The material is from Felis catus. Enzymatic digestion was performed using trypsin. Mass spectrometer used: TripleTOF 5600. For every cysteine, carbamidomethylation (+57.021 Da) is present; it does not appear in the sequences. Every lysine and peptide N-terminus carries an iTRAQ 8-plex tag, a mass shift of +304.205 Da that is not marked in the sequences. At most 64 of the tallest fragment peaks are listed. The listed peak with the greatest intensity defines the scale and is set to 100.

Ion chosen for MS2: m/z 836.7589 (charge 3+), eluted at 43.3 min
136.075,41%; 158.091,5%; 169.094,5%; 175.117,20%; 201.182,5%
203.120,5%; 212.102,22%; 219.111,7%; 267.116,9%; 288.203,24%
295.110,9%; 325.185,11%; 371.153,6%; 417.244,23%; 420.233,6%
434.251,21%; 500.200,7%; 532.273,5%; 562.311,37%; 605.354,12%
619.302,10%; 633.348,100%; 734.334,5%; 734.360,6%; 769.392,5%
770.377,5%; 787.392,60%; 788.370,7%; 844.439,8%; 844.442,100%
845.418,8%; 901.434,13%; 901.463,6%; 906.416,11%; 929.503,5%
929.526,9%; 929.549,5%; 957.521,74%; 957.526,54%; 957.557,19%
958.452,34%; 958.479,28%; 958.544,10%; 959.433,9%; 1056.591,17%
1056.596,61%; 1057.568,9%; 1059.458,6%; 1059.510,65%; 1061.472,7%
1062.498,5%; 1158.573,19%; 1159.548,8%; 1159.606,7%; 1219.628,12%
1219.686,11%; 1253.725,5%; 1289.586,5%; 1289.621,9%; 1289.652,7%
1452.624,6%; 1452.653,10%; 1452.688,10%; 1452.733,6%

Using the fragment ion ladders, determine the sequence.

With a charge of 3+, the precursor at m/z 836.7589 amounts to 2507.255 Da as a neutral molecule.

Start at 19.018 (water plus a proton) and follow the y series from the C-terminus:
y1 175.117: +156.099 = R
y2 288.203: +113.086 = L/I
y3 417.244: +129.041 = E
y4 532.273: +115.029 = D
y5 619.302: +87.029 = S
y7 787.392: +168.090 = a gap that could be A + P
y8 901.434: +114.042 = N
y9 958.452: +57.018 = G
y10 1059.510: +101.058 = T
y11 1158.573: +99.063 = V
y12 1289.621: +131.048 = M
y13 1452.688: +163.067 = Y
Going from the last y ion to the whole peptide (MH+): 1055.57 = a gap, left open

Starting from a proton (1.007), the b series reads from the N-terminus:
b1 434.251: +433.244 = E with the terminal +304.21
b2 562.311: +128.060 = Q
b3 633.348: +71.037 = A
b5 844.442: +211.094 = a gap that could be N + P
b6 957.526: +113.084 = L/I
b7 1056.596: +99.070 = V

These singly charged ions give only part of the sequence: EQA(211.094 Da)LVYMVTGN(168.090 Da)SDELR. L stands for leucine or isoleucine, which have the same mass.

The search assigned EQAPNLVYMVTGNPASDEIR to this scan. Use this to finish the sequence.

211.094 = PN (calculated 211.096)
168.090 = PA (calculated 168.090)
Its calculated mass is 2507.263 Da, and the precursor gives 2507.255.

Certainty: firm, 99%
Explained peaks:
- 136.075: imm. Y
- 158.091: y_1-NH3
- 175.117: y_1
- 212.102: int. PN
- 267.116: int. YM-CO
- 288.203: y_2
- 295.110: int. YM
- 325.185: int. PNL
- 371.153: int. PASD
- 417.244: y_3
- 434.251: b_1
- 500.200: int. PASDE
- 532.273: y_4
- 562.311: b_2
- 605.354: a_3
- 619.302: y_5
- 633.348: b_3
- 769.392: y_7-H2O
- 770.377: y_7-NH3
- 787.392: y_7
- 844.442: b_5
- 901.434: y_8
- 957.526: b_6
- 958.452: y_9
- 1056.596: b_7
- 1059.510: y_10
- 1158.573: y_11
- 1289.621: y_12
- 1452.688: y_13